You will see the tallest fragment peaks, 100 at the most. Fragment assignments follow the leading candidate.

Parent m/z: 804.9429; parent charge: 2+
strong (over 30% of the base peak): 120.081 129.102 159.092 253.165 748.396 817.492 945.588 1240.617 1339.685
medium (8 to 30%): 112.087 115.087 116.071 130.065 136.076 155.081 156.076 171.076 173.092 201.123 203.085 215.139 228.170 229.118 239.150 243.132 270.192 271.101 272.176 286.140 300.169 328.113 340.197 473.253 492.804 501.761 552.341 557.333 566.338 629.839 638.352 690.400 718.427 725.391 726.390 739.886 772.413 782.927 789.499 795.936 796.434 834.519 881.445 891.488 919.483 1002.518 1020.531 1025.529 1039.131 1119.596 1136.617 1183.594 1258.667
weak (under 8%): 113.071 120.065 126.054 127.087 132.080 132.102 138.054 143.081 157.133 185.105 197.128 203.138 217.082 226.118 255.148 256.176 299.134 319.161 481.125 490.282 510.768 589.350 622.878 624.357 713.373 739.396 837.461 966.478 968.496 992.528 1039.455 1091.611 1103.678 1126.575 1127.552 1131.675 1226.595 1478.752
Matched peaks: 132.102 = y1+ +L | 203.138 = y2+ +A | 490.282 = y4+ +RM | 589.350 = y5+ +V | 690.400 = y6+ +T | 837.461 = y7+ +F | 968.496 = y8+ +M | 1025.529 = y9+ +G | 1126.575 = y10+ +T | 1183.594 = y11+ +G | 1240.617 = y12+ +G | 1339.685 = y13+ +V | 748.396 = y14++ +R | 270.192 = b2+ +IR | 772.413 = b8+ | 919.483 = b9+ +F | 1020.531 = b10+ +T | 510.768 = b10++ | 1119.596 = b11+ +V | 638.352 = b12++ +R | 739.396 = b14++ +MA | 473.253 = y4-NH3+ | 1478.752 = y14-NH3+ | 739.886 = y14-NH3++ | 253.165 = b2-NH3+ | 566.338 = b6-H2O+ | 1002.518 = b10-H2O+ | 501.761 = b10-H2O++ | 1258.667 = b12-NH3+ | 629.839 = b12-NH3++ | 891.488 = a9+ | 992.528 = a10+ | 795.936 = p-H2O++ | 796.434 = p-NH3++ | 201.123 = internal-TV | 203.085 = internal-MA | 256.176 = internal-RV | 112.087 = Imm-R-NH3 | 120.081 = Imm-F
Proposed sequence: IRVGGTGMFTVRMAL 99%
PTMs: none; Chemical formula: C70H121N21O18S2; Theoretical neutral mass: 1607.8640 Da; Explained intensity: 45%; Protein's organism: Homo sapiens; Precursor neutral mass: 1607.871 Da; Order not fixed by the main ion series: none

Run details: Organism(s): Homo sapiens. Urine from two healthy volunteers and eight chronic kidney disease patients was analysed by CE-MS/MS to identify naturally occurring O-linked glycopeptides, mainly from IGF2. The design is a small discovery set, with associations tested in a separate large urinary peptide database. The peptides were not produced by a protease digestion step.